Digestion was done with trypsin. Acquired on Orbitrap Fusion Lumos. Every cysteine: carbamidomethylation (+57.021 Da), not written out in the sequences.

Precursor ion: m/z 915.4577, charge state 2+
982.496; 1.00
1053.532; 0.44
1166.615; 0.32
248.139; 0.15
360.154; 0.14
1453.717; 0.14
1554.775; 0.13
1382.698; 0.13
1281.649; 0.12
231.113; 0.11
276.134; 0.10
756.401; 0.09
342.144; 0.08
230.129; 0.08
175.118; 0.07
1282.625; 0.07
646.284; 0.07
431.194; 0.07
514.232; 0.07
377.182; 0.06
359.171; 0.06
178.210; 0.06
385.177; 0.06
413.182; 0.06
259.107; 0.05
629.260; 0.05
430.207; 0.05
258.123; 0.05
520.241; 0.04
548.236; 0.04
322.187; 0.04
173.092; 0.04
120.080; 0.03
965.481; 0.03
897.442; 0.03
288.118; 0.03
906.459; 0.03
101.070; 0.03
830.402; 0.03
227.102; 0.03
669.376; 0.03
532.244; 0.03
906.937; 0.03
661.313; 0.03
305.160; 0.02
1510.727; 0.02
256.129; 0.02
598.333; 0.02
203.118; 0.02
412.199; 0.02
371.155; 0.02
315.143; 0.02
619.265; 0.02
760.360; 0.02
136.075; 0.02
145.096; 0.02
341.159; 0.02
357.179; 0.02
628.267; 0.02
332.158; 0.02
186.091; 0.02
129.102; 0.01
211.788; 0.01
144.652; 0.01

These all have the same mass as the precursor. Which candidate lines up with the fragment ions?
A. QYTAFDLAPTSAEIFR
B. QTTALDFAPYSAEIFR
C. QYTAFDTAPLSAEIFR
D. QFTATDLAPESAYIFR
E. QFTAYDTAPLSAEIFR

D
Matched fragment ions of the b and y series: 2 for A, 4 for B, 2 for C, 14 for D and 7 for E.

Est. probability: 99%
Ion assignments: a1 = 101.070; imm(F) = 120.080; imm(Y) = 136.075; TA-CO internal = 145.096; TA internal = 173.092; y1 = 175.118; PE internal = 227.102; a2 = 248.139; b2-H2O = 258.123; b2-NH3 = 259.107; b2 = 276.134; ATD internal = 288.118; y2-NH3 = 305.160; y2 = 322.187; b3-H2O = 359.171; b3-NH3 = 360.154; b3 = 377.182; b4-H2O = 430.207; b4-NH3 = 431.194; b5-NH3 = 532.244; PESAY internal = 548.236; y4 = 598.333; b6-H2O = 646.284; PESAYI internal = 661.313; y5 = 669.376; y6 = 756.401; b8-H2O = 830.402; precursor-NH3^2+ = 906.937; y8 = 982.496; y9 = 1053.532; y10 = 1166.615; y11 = 1281.649; y12 = 1382.698; y13 = 1453.717; y14 = 1554.775